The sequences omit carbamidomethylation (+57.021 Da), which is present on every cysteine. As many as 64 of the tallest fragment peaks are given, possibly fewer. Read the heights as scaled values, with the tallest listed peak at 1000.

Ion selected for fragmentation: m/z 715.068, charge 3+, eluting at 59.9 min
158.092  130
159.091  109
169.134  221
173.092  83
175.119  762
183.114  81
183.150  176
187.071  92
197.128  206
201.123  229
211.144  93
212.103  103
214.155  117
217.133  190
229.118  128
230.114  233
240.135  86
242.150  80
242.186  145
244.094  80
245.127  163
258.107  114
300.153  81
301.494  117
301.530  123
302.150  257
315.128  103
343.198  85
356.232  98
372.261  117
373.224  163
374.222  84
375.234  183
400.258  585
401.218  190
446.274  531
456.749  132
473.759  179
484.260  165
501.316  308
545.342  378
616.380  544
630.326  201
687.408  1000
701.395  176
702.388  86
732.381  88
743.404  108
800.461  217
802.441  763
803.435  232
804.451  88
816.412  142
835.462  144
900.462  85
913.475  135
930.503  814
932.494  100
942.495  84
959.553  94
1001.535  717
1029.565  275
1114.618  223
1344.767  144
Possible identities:
  KTAVPFGVTQLAQDAAVASLR	99%
PTMs: none; Chemical formula: C95H159N27O29; Calculated monoisotopic mass: 2142.1797 Da; Backbone bonds with an ion: 13 of 20; Species: Streptomyces peucetius; Neutral mass: 2142.182 Da
Peak identities: 158.092 [y1-17], 169.134 [internal-VP-28], 173.092 [internal-TA], 175.119 [y1], 183.114 [internal-VT-18], 187.071 [internal-DA], 197.128 [internal-VP], 201.123 [internal-VT], 212.103 [internal-TQ-18], 214.155 [internal-QL-28], 217.133 [internal-PF-28], 230.114 [internal-TQ], 242.150 [internal-QL], 244.094 [internal-QD], 245.127 [internal-PF], 258.107 [internal-DAA], 302.150 [internal-PFG], 315.128 [internal-AQD], 343.198 [internal-TQL], 372.261 [a4], 375.234 [y3], 400.258 [b4], 401.218 [internal-VPFG], 446.274 [y4], 456.749 [y9-18^2+], 545.342 [y5], 616.380 [y6], 630.326 [internal-PFGVTQ], 687.408 [y7], 701.395 [b7], 800.461 [b8], 802.441 [y8], 913.475 [y9-17], 930.503 [y9], 1001.535 [y10], 1029.565 [b10], 1114.618 [y11]

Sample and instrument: Material from Streptomyces peucetius subsp. caesius was analysed. The peptides result from digestion with trypsin. Peptides were fragmented with HCD and the spectra were recorded on Q Exactive HF.